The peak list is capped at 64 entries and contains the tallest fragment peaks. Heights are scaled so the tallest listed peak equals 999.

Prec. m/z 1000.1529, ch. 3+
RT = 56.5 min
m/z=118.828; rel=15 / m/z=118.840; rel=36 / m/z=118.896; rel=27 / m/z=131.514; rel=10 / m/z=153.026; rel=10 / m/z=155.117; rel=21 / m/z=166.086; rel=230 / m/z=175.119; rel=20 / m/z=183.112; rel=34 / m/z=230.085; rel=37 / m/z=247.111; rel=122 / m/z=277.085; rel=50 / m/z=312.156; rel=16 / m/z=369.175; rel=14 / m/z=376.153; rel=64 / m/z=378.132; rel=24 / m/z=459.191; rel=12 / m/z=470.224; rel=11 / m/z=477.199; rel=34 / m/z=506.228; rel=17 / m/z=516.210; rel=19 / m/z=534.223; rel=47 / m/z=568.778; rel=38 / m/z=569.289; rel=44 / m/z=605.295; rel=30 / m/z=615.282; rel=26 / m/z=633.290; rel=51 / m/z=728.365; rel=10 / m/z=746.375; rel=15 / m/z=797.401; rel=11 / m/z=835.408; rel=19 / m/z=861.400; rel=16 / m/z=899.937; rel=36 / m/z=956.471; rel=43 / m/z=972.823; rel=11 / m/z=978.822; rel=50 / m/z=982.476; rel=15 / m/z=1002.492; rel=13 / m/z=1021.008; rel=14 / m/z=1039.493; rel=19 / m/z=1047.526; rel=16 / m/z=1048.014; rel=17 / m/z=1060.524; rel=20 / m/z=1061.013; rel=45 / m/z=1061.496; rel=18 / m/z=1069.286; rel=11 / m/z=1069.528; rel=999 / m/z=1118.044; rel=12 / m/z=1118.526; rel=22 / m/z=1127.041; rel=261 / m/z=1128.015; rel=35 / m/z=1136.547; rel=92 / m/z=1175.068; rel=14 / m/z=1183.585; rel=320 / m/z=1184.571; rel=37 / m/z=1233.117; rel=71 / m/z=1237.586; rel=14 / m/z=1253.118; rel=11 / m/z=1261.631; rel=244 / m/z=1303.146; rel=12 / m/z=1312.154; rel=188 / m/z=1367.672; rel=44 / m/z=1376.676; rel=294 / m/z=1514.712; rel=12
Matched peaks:
  175.119 y1
  835.408 y8
  982.476 y9
  1039.493 y10
  1136.547 y11
  568.778 y11^2
  1237.586 y12
  1514.712 y14
  899.937 y16^2
  956.471 y17^2
  1021.008 y18^2
  1069.528 y19^2
  1127.041 y20^2
  1183.585 y21^2
  1233.117 y22^2
  1261.631 y23^2
  1312.154 y24^2
  1376.676 y25^2
  247.111 b2
  376.153 b3
  477.199 b4
  534.223 b5
  633.290 b6
  746.375 b7
  861.400 b8
  1118.526 y11-H2O
  1060.524 y19-H2O^2
  1061.013 y19-NH3^2
  1118.044 y20-H2O^2
  1175.068 y21-NH3^2
  1253.118 y23-NH3^2
  1303.146 y24-H2O^2
  1367.672 y25-H2O^2
  183.112 b2-CH4SO
  312.156 b3-CH4SO
  459.191 b4-H2O
  470.224 b5-CH4SO
  516.210 b5-H2O
  569.289 b6-CH4SO
  615.282 b6-H2O
  728.365 b7-H2O
  797.401 b8-CH4SO
  506.228 a5
  605.295 a6
  978.822 parent-CH4SO^3
  277.085 internal-M(ox)E
  378.132 internal-M(ox)ET
Putative peptide: VM(ox)ETGVIDPEIQRYNTPGFSGC(cam)LSGVR (confident, 99%)
Chemical formula: C128H204N36O43S2; Intensity explained: 87%; Bonds covered: 17 of 26

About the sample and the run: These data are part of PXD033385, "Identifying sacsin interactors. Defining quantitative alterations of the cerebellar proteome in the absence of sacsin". Species listed for the study: Homo sapiens and Mus musculus. Conditions of this sample: strain: C57BL/6; material: cerebellum; genotype: Sacs knockout; extract: whole tissue lysate (8 M urea); method: Orbitrap Exploris 480. The digesting enzyme was trypsin. For these spectra the fragmentation method was HCD.